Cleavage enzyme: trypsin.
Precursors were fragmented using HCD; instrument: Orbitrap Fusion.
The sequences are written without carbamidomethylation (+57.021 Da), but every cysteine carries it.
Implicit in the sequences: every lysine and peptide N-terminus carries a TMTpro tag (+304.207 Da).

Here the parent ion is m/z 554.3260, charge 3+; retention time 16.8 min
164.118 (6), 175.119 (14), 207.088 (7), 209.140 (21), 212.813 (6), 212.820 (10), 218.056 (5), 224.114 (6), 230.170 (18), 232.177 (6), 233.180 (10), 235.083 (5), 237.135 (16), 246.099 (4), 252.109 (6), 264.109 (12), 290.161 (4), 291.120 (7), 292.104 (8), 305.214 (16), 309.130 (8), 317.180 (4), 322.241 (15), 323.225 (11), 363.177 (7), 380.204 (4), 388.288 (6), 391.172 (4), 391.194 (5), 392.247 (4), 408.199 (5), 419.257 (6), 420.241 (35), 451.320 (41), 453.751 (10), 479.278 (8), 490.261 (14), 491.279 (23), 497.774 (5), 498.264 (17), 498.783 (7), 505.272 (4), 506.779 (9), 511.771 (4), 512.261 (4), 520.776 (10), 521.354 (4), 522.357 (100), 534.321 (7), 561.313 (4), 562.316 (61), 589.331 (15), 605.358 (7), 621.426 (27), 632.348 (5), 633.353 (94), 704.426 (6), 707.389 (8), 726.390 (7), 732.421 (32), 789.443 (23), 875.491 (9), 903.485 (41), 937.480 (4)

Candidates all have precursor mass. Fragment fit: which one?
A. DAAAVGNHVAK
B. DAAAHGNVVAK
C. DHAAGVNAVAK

The peptide is DAAAVGNHVAK (A). How many b and y ions match? 11 for A, 8 for B and 5 for C.

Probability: 0.99
Fragment matches:
y1+	451.32
y2+	522.36
y3+	621.43
b1+	420.24
b2+	491.28
b3+	562.32
b4+	633.35
b5+	732.42
b6+	789.44
b7+	903.49
b8++	520.78
b8-H2O++	511.77
b8-NH3++	512.26
a1+	392.25
a3+	534.32
a4+	605.36
a5+	704.43
a7+	875.49
internal HV-CO	209.14
internal NH-CO	224.11
internal HV	237.14
internal NH	252.11
internal GNH	309.13
internal VGNH	408.20
whole tag	305.21